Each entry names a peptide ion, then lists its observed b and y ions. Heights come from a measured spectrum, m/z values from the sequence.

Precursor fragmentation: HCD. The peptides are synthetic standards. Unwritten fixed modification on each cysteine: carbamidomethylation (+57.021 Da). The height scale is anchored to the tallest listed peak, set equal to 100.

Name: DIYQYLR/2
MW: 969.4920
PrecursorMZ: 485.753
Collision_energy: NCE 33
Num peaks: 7
175.119 71 y1
229.118 15 b2
288.203 12 y2
371.698 2 y5++
451.266 30 y3
579.325 40 y4
742.388 100 y5

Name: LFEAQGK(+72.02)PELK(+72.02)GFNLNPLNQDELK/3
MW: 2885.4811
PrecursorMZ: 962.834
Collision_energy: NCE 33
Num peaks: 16
147.113 25 y1
260.197 10 y2
261.160 23 b2
390.202 18 b3
461.239 9 b4
478.756 7 y8++
589.298 10 b5
632.325 14 y5
746.368 32 y6
846.436 21 b7
859.452 17 y7
956.505 100 y8
1070.548 39 y9
1183.632 23 y10
1297.675 12 y11
1501.765 8 y13

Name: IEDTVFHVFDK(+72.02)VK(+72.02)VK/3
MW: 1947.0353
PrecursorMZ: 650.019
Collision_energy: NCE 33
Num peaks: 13
147.113 100 y1
243.134 67 b2
246.181 28 y2
446.297 48 y3
622.356 56 y9++
695.890 20 y10++
745.482 23 y5
795.948 21 y12++
853.462 36 y13++
917.983 60 y14++
1007.577 100 y7
1106.646 63 y8
1243.704 44 y9